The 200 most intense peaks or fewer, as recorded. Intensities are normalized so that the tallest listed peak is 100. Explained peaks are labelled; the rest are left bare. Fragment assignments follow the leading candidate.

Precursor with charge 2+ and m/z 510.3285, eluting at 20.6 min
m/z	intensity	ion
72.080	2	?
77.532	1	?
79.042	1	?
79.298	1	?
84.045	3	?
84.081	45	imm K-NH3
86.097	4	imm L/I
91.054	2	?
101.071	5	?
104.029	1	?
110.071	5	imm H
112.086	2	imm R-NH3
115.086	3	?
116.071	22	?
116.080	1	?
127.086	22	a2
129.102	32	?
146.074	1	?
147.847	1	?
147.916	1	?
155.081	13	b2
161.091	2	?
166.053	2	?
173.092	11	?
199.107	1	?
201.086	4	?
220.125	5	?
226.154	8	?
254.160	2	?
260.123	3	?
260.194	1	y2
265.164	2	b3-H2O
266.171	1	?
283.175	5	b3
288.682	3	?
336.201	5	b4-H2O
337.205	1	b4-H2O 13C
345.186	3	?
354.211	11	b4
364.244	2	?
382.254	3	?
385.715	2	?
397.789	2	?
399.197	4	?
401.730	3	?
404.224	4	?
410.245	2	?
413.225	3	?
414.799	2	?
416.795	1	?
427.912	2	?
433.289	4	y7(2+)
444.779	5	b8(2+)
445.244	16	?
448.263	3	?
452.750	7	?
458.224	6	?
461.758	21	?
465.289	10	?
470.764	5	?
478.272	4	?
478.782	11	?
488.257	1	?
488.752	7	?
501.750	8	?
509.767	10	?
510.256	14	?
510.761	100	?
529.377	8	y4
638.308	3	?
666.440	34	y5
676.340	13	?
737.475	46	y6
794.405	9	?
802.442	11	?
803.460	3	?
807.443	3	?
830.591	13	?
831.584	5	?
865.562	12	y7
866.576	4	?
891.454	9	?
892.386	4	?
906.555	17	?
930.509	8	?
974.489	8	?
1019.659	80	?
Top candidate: GPKAHIRKL (confidence 0.99)
Molecular formula: C46H82N16O10 | Calculated monoisotopic mass: 1018.6400 Da | Precursor error: +2.4 ppm | Matched intensity: 28% | Cleavages seen: 6 of 8 | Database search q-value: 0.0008 | Measured neutral mass: 1018.642 Da | Order taken from the database: G1-P2, I6-R7

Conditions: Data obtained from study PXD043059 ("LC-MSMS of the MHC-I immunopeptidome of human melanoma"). The sample was obtained from Homo sapiens. The study maps the MHC class I immunopeptidome of human melanoma to identify tumor antigens for immunotherapy. HLA class I-bound peptides were immunopurified and sequenced by LC-MS/MS, and the peptides were identified against sample-specific databases built from RNA-sequencing. The deposited runs come from several melanoma samples (cell lines or tumor tissues), each injected once or twice, with no treatment groups. The sample: extract: MHC class I immunoprecipitated peptides. Digestion protocol: none (no protease). These spectra were measured on orbitrap.